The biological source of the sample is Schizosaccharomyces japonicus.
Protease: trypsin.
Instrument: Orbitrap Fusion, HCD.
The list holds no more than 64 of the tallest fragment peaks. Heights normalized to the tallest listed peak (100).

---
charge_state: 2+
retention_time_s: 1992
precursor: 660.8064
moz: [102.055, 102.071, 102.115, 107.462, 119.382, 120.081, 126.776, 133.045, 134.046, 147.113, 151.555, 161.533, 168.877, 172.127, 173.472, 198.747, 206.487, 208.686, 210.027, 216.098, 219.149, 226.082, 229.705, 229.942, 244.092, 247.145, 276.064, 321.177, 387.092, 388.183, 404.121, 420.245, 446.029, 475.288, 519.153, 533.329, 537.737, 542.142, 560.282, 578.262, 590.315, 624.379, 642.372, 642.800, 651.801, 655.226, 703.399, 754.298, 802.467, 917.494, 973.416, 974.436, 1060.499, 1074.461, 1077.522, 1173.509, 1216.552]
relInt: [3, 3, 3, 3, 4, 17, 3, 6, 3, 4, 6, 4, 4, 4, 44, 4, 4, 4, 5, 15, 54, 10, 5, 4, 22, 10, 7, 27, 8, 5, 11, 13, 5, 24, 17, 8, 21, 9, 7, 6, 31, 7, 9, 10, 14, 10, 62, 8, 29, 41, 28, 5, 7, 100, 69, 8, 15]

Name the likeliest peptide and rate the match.
NEC(cam)DVLDSQLK (prob. 99%)

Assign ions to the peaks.
102.055 Imm-E | 133.045 Imm-C(cam) | 147.113 y1 | 216.098 a2 | 226.082 b2-H2O | 244.092 b2 | 276.064 int C(cam)D | 387.092 b3-NH3 | 404.121 b3 | 475.288 y4 | 519.153 b4 | 590.315 y5 | 651.801 parent-H2O++ | 703.399 y6 | 802.467 y7 | 917.494 y8 | 1060.499 y9-NH3 | 1077.522 y9

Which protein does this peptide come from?
Fatty acid synthase subunit alpha (fas2, B6K892), residues 1508 to 1518.

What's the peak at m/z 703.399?
Identity of m/z 703.399: y6 - the last 6 residues (LDSQLK), charge 1+.

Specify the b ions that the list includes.
b2, b3 and b4.